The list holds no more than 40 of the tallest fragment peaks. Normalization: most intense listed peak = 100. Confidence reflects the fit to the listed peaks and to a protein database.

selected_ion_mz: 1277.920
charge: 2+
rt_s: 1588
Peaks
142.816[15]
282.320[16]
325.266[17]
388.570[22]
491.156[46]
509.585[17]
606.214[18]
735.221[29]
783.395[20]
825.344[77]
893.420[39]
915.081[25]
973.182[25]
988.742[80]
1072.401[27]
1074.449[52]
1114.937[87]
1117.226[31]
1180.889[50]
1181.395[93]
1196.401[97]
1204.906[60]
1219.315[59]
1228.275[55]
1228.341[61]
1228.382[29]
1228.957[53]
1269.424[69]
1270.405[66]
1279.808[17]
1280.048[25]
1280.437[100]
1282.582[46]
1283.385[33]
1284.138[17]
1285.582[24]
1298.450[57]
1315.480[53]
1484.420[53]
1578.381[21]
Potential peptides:
  GGM[Oxidation]NDDEDFY[Phospho]DEDMGDGGGGSYR	uncertain, 60%
  other	uncertain, 40%
Measured neutral mass: 2553.825 Da
Peak labels:
825.344  y9
1315.480  y13
491.156  b5
735.221  b7
1484.420  b12
1298.450  y13-NH3

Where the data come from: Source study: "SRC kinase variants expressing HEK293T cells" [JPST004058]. Material from Homo sapiens was analysed. Recorded for this sample: strain: HEK293T; material: cell lysate; extract: TiO2 phosphopeptide enrichment. Cleavage enzyme: trypsin.